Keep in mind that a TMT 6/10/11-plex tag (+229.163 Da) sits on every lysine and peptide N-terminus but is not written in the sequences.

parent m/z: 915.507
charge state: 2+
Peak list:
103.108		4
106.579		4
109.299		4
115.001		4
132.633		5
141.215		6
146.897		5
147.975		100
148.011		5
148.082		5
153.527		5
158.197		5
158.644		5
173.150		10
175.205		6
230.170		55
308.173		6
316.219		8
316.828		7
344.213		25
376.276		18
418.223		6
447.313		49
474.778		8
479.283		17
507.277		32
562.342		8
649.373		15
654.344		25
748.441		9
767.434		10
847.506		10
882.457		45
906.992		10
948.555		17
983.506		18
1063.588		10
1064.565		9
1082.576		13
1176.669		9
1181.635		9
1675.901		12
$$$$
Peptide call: NYFLDTVVSDAK [0.99]
Modified residues: only the fixed ones; Chemical formula: C78[13C]8H134N16[15N]2O25; Calculated monoisotopic mass: 1828.9977 Da; Share of listed intensity explained: 68%; Bonds covered: 11 of 11; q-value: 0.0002; From protein: Interferon-gamma-inducible GTPase IFGGB2 protein (IFGGB2, J7NP21); Protein's organism: Canis lupus
Ions assigned:
230.170,cleaved tag
447.313,y2+
882.457,b5+
507.277,b2+
654.344,b3+
344.213,b1+
376.276,y1+
983.506,b6+
948.555,y7+
479.283,a2+
649.373,y4+
1082.576,b7+
1063.588,y8+
906.992,precursor-NH3++
767.434,b4+
847.506,y6+
1064.565,b7-H2O+
748.441,y5+
1176.669,y9+
1181.635,b8+
562.342,y3+
316.219,a1+
474.778,y7++

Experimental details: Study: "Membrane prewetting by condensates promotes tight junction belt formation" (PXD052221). Species: Canis lupus familiaris. Sample conditions: strain: MDCK-II. Digestion enzyme: trypsin. Source instrument: Orbitrap Fusion Lumos.